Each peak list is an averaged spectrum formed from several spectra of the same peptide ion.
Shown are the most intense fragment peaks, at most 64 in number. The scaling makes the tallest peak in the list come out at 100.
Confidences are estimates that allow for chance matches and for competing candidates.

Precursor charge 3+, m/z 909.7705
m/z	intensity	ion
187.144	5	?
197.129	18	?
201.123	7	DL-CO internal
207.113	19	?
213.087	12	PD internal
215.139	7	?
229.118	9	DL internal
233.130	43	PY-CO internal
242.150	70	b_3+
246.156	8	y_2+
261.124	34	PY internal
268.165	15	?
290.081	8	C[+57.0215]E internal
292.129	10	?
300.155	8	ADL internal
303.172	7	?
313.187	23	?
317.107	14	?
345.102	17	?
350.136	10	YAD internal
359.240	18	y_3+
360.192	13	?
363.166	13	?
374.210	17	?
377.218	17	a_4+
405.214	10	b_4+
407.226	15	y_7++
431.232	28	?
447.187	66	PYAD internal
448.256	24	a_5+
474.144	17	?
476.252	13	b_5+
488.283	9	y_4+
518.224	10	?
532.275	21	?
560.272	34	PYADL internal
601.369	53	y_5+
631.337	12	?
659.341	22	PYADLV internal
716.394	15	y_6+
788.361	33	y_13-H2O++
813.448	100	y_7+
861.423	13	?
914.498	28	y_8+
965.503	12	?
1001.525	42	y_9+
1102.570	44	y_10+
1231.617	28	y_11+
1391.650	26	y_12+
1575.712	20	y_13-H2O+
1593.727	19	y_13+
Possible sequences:
1. GLAYAPYADLVW[+15.9949]C[+57.0215]ETSTPDLELAR: very strong
Modified residues: oxidation on W12 and carbamidomethylation on C13 | Molecular formula: C122H183N29O40S | Theoretical neutral mass: 2726.2898 Da | Bonds covered: 15 of 23 | Source protein: Isocitrate lyase (aceA, P0A9G6) | Species: Escherichia coli

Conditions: The sample derives from Escherichia coli. Fragment ions were generated by HCD.